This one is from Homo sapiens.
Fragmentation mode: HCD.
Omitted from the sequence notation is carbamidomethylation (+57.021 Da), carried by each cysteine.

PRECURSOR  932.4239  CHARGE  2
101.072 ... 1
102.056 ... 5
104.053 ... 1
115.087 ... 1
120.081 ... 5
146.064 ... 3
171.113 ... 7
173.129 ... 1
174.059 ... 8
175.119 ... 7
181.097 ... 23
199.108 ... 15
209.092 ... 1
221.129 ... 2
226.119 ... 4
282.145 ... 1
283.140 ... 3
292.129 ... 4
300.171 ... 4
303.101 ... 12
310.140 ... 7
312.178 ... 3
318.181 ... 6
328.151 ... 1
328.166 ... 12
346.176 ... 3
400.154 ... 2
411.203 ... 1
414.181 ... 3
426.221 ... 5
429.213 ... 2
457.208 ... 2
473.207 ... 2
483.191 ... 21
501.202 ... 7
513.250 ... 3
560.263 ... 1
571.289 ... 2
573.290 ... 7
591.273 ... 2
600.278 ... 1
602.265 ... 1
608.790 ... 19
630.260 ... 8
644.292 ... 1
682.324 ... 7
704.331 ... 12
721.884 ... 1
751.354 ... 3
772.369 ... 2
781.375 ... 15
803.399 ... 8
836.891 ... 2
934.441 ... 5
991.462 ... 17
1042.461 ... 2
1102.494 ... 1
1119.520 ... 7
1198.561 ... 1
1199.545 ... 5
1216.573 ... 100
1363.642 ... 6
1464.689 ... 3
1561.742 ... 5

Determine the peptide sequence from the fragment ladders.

The neutral mass calculated from the precursor m/z 932.4239 and charge 2+ is 1862.833 Da.

The y series is read from the C-terminus and starts from water plus a proton (19.018):
y1 175.119: +156.101 = R
y2 312.178: +137.059 = H
y3 426.221: +114.043 = N
y4 573.290: +147.069 = F
y5 704.331: +131.041 = M
y6 803.399: +99.068 = V
y7 934.441: +131.042 = M
y8 991.462: +57.021 = G
y9 1119.520: +128.058 = Q
y10 1216.573: +97.053 = P
y11 1363.642: +147.069 = F
y12 1464.689: +101.047 = T
y13 1561.742: +97.053 = P
Gap between the last y ion and the whole peptide (MH+): 302.10 = a gap that this step does not resolve

b series, read from the N-terminus, starting from a proton (1.007):
b1 174.059: +173.052 = M with the terminal +42.01
b2 303.101: +129.042 = E
b3 400.154: +97.053 = P
b4 501.202: +101.048 = T

The sequence assigned to this spectrum is [+42.0106]-MEPTFPQGMVMFNHR, and its computed mass is 1862.827 Da.

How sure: 99%
Marked peaks:
175.12,y_1 +R
312.18,y_2 +H
426.22,y_3 +N
573.29,y_4 +F
704.33,y_5 +M
803.40,y_6 +V
934.44,y_7 +M
991.46,y_8 +G
1119.52,y_9 +Q
560.26,y_9++
1216.57,y_10 +P
608.79,y_10++
1363.64,y_11 +F
682.32,y_11++
1464.69,y_12 +T
1561.74,y_13 +P
781.38,y_13++
174.06,b_1 +[+42.0106]-M
303.10,b_2 +E
400.15,b_3 +P
501.20,b_4 +T
1102.49,y_9-NH3
1199.55,y_10-NH3
600.28,y_10-NH3++
772.37,y_13-H2O++
836.89,y_14-H2O++
483.19,b_4-H2O
630.26,b_5-H2O
146.06,a_1
473.21,a_4
171.11,internal PT-CO
181.10,internal PT-H2O
199.11,internal PT
226.12,internal PQ
283.14,internal PQG
310.14,internal EPT-H2O
328.15,internal EPT
328.17,internal PTF-H2O
346.18,internal PTF
414.18,internal PQGM
513.25,internal PQGMV
571.29,internal PTFPQ
644.29,internal PQGMVM
101.07,Imm-Q
102.06,Imm-E
104.05,Imm-M
120.08,Imm-F